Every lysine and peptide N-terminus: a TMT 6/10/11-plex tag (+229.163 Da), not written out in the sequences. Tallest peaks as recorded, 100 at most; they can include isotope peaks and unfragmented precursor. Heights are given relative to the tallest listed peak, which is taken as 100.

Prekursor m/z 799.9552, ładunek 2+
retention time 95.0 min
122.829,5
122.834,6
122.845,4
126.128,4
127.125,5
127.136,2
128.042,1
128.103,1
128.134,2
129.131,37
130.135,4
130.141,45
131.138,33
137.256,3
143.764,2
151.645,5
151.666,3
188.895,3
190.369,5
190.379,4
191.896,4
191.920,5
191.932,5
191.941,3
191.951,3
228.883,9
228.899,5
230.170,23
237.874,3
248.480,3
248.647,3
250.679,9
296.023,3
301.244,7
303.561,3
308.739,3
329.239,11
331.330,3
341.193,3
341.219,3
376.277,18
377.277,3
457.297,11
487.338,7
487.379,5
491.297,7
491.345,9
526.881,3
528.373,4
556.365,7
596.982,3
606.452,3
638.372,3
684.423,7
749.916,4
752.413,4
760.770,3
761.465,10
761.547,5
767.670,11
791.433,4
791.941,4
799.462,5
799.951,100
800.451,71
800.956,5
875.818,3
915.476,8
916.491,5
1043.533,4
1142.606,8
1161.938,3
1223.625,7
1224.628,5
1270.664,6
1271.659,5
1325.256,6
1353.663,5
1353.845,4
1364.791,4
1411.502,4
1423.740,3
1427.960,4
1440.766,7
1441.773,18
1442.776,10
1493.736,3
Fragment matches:
- 126.128: reporter ion
- 127.125: reporter ion
- 127.136: reporter ion
- 128.134: reporter ion
- 129.131: reporter ion
- 130.135: reporter ion
- 130.141: reporter ion
- 131.138: reporter ion
- 230.170: intact tag
- 301.244: a1
- 329.239: b1
- 376.277: y1
- 377.277: y1 iso1
- 457.297: b2
- 491.297: y2
- 528.373: a3
- 556.365: b3
- 638.372: y3
- 684.423: b4
- 752.413: y4
- 791.433: precursor-NH3^2
- 791.941: precursor-NH3^2 iso1
- 799.951: precursor^2
- 800.451: precursor^2 iso1
- 800.956: precursor^2 iso2
- 915.476: y5
- 1043.533: y6
- 1142.606: y7
- 1223.625: b8
- 1224.628: b8 iso1
- 1270.664: y8
- 1271.659: y8 iso1
Possible peptides:
1. VQVQYNFDK | 0.99
Mods: only the fixed ones
Formula: C68[13C]8H117N15[15N]2O20
Calculated mass: 1597.8870 Da
Precursor error: +5.5 ppm
Bonds covered: 8 of 8
Measured neutral mass: 1597.896 Da
Stretches of unproven order: none

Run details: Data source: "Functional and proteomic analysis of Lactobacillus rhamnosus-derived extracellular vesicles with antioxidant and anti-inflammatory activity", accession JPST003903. The sample was prepared from Lacticaseibacillus rhamnosus. Sample conditions: strain: BS-Pro-8 (KCTC 15876BP); material: bacterial vesicles (extracellular vesicles and cell-derived vesicles, pooled); method: TMT 6-plex, nano-LC C18, Orbitrap Exploris 480; tmt channels: extracellular vesicles and cell-derived vesicles. Digest: trypsin. Fragmentation used: HCD.